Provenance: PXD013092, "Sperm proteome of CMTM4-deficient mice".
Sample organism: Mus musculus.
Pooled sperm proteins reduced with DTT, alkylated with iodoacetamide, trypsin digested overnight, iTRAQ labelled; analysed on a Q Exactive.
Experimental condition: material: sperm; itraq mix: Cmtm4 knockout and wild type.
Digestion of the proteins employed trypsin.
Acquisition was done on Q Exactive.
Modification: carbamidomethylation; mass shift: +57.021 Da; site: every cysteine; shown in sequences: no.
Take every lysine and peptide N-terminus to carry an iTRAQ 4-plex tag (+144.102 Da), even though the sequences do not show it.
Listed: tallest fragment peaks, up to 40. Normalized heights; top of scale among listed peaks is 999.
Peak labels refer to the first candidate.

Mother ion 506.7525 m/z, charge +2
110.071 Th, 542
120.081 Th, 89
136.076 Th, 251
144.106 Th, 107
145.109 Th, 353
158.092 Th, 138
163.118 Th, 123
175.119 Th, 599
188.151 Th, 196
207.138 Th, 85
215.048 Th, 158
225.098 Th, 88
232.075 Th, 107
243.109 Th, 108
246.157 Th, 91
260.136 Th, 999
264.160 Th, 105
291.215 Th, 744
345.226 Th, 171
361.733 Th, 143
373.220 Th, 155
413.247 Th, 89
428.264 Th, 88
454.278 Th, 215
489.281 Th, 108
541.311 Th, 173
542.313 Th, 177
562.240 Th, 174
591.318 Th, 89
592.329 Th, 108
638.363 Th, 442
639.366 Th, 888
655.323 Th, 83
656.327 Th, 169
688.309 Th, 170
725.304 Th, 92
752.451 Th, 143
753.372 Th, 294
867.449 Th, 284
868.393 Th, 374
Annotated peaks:
175.12,y1 +R
753.37,y6
260.14,b1 +D
725.30,b5
158.09,y1-NH3
120.08,imm F
145.11,whole tag
Best candidate: DCASFIR
Confidence: 0.90
Chemical formula: C40[13C]3H69N12[15N]O13S | Theoretical neutral mass: 1011.4930 Da | Share of listed intensity explained: 27% | Backbone bonds with an ion: 3 of 6 | From protein: Beta-1,3-galactosyl-O-glycosyl-glycoprotein beta-1,6-N-acetylglucosaminyltransferase (Gcnt1, Q09324) | Location: 99-105